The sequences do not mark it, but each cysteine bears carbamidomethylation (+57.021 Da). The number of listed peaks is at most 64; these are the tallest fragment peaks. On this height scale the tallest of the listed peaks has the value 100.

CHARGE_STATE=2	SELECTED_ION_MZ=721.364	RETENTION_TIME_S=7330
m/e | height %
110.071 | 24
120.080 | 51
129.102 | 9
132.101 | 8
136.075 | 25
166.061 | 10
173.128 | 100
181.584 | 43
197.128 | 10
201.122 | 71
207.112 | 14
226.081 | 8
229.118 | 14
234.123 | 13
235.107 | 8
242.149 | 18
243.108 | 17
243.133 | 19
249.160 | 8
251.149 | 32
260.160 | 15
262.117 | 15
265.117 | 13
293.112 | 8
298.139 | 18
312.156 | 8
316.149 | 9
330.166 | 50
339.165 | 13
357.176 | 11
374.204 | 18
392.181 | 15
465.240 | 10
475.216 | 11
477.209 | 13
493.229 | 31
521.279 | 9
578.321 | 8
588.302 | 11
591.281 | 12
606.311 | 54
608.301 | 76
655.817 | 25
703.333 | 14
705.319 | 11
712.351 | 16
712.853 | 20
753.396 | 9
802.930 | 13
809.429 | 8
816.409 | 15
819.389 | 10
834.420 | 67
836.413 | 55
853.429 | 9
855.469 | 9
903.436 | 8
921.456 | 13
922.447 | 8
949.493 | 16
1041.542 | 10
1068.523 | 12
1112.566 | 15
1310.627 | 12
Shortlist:
1. SLEYLDLSFNQI (99%)
PTMs: none | Molecular formula: C66H100N14O22 | Monoisotopic mass: 1440.7137 Da | Intensity explained: 79% | Bond coverage: 9 of 11 | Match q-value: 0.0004 | Protein match: Lumican (LUM, P51884) | Precursor neutral mass: 1440.713 Da
Matched peaks: 132.101 -> y(1), 260.160 -> y(2), 374.204 -> y(3), 608.301 -> y(5), 836.413 -> y(7), 949.493 -> y(8), 1112.566 -> y(9), 201.122 -> b(2), 330.166 -> b(3), 493.229 -> b(4), 606.311 -> b(5), 834.420 -> b(7), 921.456 -> b(8), 1068.523 -> b(9), 1310.627 -> b(11), 242.149 -> y(2)-H2O, 243.133 -> y(2)-NH3, 357.176 -> y(3)-NH3, 591.281 -> y(5)-NH3, 819.389 -> y(7)-NH3, 312.156 -> b(3)-H2O, 475.216 -> b(4)-H2O, 588.302 -> b(5)-H2O, 703.333 -> b(6)-H2O, 816.409 -> b(7)-H2O, 903.436 -> b(8)-H2O, 173.128 -> a(2), 578.321 -> a(5), 712.351 -> parent-H2O++, 712.853 -> parent-NH3++, 207.112 -> int(SF-CO), 229.118 -> int(LD), 234.123 -> int(FN-CO), 235.107 -> int(SF), 243.108 -> int(NQ), 262.117 -> int(FN), 265.117 -> int(EY-CO), 293.112 -> int(EY), 298.139 -> int(DLS-H2O), 316.149 -> int(DLS), 392.181 -> int(YLD), 477.209 -> int(SFNQ), 120.080 -> F immonium, 136.075 -> Y immonium

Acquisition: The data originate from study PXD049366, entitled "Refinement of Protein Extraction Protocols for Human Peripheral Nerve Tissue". Sampled organism(s): Homo sapiens. Experimental condition: material: sural nerve tissue, fresh frozen; extract: RIPA buffer, Bullet Blender. The protease used was trypsin. Note that the data were acquired on Orbitrap Eclipse with HCD fragmentation.